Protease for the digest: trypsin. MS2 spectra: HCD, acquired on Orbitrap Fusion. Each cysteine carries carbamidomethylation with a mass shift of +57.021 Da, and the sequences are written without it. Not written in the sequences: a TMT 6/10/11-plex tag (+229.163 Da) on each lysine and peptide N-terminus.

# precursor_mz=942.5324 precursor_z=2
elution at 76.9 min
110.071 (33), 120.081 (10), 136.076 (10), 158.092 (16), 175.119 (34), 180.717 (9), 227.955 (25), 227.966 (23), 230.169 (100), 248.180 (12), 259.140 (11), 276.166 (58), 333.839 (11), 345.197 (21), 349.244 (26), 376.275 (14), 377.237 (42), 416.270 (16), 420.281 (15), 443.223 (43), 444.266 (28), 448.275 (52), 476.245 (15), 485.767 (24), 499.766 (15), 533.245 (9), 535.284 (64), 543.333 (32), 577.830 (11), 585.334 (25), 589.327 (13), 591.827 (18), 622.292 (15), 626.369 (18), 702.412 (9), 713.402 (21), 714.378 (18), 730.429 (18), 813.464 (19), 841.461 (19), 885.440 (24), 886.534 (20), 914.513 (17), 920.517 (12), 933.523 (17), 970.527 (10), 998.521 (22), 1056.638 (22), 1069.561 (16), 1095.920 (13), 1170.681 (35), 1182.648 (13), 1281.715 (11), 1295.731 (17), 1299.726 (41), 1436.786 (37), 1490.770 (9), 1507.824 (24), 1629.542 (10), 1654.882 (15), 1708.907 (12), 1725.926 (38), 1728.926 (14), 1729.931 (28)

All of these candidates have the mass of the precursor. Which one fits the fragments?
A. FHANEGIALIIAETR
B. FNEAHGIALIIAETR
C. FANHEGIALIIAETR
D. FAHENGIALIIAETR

FAHENGIALIIAETR, choice D. Matching b and y ions: 19 for A, 17 for B, 19 for C and 23 for D.

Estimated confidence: very strong, 99%
Annotated peaks: 110.071: immonium H, 120.081: immonium F, 158.092: y(1)-17, 175.119: y(1), 230.169: cleaved tag, 259.140: y(2)-17, 276.166: y(2), 349.244: a(1), 377.237: b(1), 420.281: a(2), 448.275: b(2), 476.245: y(4), 499.766: b(7)(2+), 535.284: b(8)(2+), 585.334: b(3), 589.327: y(5), 591.827: b(9)(2+), 702.412: y(6), 714.378: b(4), 885.440: b(6), 886.534: y(8), 933.523: p-18(2+), 970.527: a(7), 998.521: b(7), 1056.638: y(10), 1069.561: b(8), 1170.681: y(11), 1182.648: b(9), 1281.715: y(12)-18, 1295.731: b(10), 1299.726: y(12), 1436.786: y(13), 1507.824: y(14)